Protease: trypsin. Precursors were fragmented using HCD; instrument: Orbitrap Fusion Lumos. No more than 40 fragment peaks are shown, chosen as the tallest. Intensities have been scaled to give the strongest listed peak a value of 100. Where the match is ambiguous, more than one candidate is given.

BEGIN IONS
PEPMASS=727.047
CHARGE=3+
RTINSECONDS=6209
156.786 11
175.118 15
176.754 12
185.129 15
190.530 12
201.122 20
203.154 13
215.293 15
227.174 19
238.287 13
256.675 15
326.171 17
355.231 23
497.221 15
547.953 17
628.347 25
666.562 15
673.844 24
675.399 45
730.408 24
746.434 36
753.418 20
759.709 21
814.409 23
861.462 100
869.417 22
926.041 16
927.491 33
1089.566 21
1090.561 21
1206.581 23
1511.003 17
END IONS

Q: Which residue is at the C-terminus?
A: Lysine, symbol K.

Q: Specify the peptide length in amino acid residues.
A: The peptide is 19 residues long.

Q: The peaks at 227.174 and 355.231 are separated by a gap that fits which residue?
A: The difference is 128.057, which corresponds to glutamine (Q), residue mass 128.059.

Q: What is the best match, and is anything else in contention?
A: ILQLC(cam)GELYDLDASSLQLK - 0.99

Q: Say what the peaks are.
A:
675.399 → y6
746.434 → y7
861.462 → y8
1089.566 → y10
227.174 → b2
355.231 → b3
628.347 → b5
814.409 → b7
927.491 → b8
1090.561 → b9
201.122 → int SL

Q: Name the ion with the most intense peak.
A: You are looking at y8 at m/z 861.462, which corresponds to the last 8 residues (DASSLQLK), charge 1+.

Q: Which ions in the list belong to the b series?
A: b2, b3, b5, b7, b8 and b9.